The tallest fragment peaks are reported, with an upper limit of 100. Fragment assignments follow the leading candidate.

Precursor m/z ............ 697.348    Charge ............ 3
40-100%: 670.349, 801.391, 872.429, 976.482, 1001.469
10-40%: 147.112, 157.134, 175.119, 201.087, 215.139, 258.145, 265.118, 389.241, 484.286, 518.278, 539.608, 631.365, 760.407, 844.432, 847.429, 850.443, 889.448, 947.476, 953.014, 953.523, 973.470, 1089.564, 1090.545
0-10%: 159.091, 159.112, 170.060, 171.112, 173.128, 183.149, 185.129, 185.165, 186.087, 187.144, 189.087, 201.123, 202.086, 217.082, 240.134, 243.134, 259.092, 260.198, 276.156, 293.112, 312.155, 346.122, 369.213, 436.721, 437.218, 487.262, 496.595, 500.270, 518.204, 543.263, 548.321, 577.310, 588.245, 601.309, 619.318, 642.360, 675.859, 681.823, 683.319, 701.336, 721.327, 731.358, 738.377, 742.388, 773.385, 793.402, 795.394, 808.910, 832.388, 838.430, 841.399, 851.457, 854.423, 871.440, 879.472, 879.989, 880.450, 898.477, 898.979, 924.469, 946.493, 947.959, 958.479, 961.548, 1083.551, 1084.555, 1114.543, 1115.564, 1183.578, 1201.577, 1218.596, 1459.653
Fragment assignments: 147.112 y1; 173.128 int LS-CO; 189.087 int SE-CO; 201.087 int AE; 201.123 int LS; 215.139 int EL-CO; 217.082 int SE; 243.134 int EL; 258.145 y2-H2O; 259.092 int EE; 276.156 y2; 346.122 int SEE; 389.241 y3; 436.721 b8^2+; 484.286 b4; 500.270 y4-H2O; 518.278 y4; 631.365 y5; 670.349 b6; 721.327 b13-H2O^2+; 742.388 y6-H2O; 760.407 y6; 801.391 b7; 844.432 a8; 854.423 b8-H2O; 871.440 y7-H2O; 872.429 b8; 889.448 y7; 958.479 y8-H2O; 973.470 a9; 976.482 y8; 1001.469 b9; 1089.564 y9; 1114.543 b10; 1183.578 b11-H2O; 1201.577 b11; 1218.596 y10; 1459.653 b13
Peptide matches:
1) VRIDGEMAELSEEIELEK (prob. 99%)
Explained intensity: 61%
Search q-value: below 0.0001
Protein match: UvrABC system protein A (uvrA, A0ABM5M1K5)
Precursor neutral mass: 2089.022 Da
Residues whose order the peaks leave open: V1-D4, G5-E6

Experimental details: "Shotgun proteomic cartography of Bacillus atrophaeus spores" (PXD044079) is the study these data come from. Species sampled: Bacillus atrophaeus ATCC 9372. Recorded for this sample: strain: ATCC 9372; material: spores; extract: SDS-PAGE single band, trypsin digest. Proteolysis was carried out with trypsin. Acquisition instrument: Q Exactive HF.